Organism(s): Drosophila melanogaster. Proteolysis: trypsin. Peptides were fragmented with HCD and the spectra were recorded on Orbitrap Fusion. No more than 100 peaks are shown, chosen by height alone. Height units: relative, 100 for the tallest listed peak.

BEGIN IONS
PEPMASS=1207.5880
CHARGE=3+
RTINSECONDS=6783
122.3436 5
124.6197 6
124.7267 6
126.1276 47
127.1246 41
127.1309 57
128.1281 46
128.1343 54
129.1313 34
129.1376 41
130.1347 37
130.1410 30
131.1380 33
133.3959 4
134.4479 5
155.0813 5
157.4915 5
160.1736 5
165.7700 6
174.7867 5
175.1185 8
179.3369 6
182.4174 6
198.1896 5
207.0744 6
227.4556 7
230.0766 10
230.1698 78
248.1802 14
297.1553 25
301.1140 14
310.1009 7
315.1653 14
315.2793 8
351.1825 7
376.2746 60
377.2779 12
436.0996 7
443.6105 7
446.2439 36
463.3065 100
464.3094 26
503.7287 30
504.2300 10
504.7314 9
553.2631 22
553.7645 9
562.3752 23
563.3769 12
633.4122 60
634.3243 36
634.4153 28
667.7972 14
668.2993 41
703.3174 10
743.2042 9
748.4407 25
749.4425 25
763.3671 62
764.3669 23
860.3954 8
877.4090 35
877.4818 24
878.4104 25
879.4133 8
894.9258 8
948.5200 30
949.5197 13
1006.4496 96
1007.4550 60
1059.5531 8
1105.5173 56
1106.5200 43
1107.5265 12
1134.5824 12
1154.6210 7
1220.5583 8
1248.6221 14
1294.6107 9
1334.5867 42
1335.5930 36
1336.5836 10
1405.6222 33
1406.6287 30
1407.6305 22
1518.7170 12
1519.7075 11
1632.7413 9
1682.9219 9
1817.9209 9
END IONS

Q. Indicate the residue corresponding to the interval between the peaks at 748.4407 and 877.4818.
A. The separation is 129.0411, consistent with glutamate (E) at residue mass 129.0426.

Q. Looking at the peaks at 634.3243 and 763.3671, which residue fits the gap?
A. A residue mass of 129.0426, that of glutamate (E), matches the observed gap of 129.0428.

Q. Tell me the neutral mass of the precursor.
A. 3619.742 Da, which is the difference m/z − 1.00728 multiplied by 3.

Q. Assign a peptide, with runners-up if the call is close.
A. [TMT6plex]-TDSTENEVNDAINSIVAAANNNGEAEDAVSK[TMT6plex] (0.99)

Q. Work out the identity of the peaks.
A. 126.1276 -> reporter; 127.1246 -> reporter; 127.1309 -> reporter; 128.1281 -> reporter; 128.1343 -> reporter; 129.1313 -> reporter; 129.1376 -> reporter; 130.1347 -> reporter; 130.1410 -> reporter; 131.1380 -> reporter; 230.0766 -> ND internal; 230.1698 -> cleaved tag; 297.1553 -> INS-18 internal; 301.1140 -> NDA internal; 315.1653 -> INS internal; 376.2746 -> y1; 377.2779 -> y1 M+1; 446.2439 -> b2; 463.3065 -> y2; 464.3094 -> y2 M+1; 562.3752 -> y3; 563.3769 -> y3 M+1; 633.4122 -> y4; 634.3243 -> b4; 634.4153 -> y4 M+1; 748.4407 -> y5; 763.3671 -> b5; 764.3669 -> b5 M+1; 877.4090 -> b6; 877.4818 -> y6; 878.4104 -> b6 M+1; 879.4133 -> b6 M+2; 948.5200 -> y7; 949.5197 -> y7 M+1; 1006.4496 -> b7; 1007.4550 -> b7 M+1; 1059.5531 -> y8-18; 1105.5173 -> b8; 1106.5200 -> b8 M+1; 1107.5265 -> b8 M+2; 1134.5824 -> y9; 1248.6221 -> y10; 1334.5867 -> b10; 1335.5930 -> b10 M+1; 1405.6222 -> b11; 1406.6287 -> b11 M+1; 1407.6305 -> b11 M+2; 1518.7170 -> b12; 1519.7075 -> b12 M+1; 1632.7413 -> b13

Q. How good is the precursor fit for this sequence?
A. The m/z calculates to 1207.5903, so the error is -1.9 ppm.